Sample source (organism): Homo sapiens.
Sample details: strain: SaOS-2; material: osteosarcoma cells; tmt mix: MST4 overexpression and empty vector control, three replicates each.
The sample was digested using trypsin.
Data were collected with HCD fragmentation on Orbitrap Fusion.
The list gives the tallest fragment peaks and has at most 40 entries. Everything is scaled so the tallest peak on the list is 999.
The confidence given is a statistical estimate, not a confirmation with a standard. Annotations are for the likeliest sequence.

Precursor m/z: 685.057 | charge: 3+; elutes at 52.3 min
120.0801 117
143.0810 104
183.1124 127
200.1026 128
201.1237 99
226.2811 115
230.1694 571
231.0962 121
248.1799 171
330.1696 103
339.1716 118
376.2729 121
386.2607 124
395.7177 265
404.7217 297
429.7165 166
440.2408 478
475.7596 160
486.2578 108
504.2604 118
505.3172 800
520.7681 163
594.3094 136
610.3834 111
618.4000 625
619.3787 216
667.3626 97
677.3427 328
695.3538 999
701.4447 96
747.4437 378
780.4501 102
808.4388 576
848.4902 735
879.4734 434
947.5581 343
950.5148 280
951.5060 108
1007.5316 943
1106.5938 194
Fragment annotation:
y2	505.32
y3	618.40
y4	747.44
y5	848.49
y6	947.56
b4	594.31
b5	695.35
b6	808.44
b7	879.47
b8	950.51
b9	1007.53
b10	1106.59
b5-H2O	677.34
a5	667.36
int(AA)	143.08
int(VT-H2O)	183.11
int(AAG)	200.10
int(VT)	201.12
int(TE)	231.10
intact tag	230.17
Candidate: (tmt)-YGGSTIAAGVVTEIK(tmt)E
ID confidence: very strong
Not ruled out: none found
Theoretical neutral mass: 2052.1509 Da; Matched intensity: 71%; Cleavages seen: 11 of 15; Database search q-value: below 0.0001; Source protein: HBS1-like protein (HBS1L, Q9Y450); Precursor neutral mass: 2052.149 Da; Order taken from the database: Y1-S4, K15-E16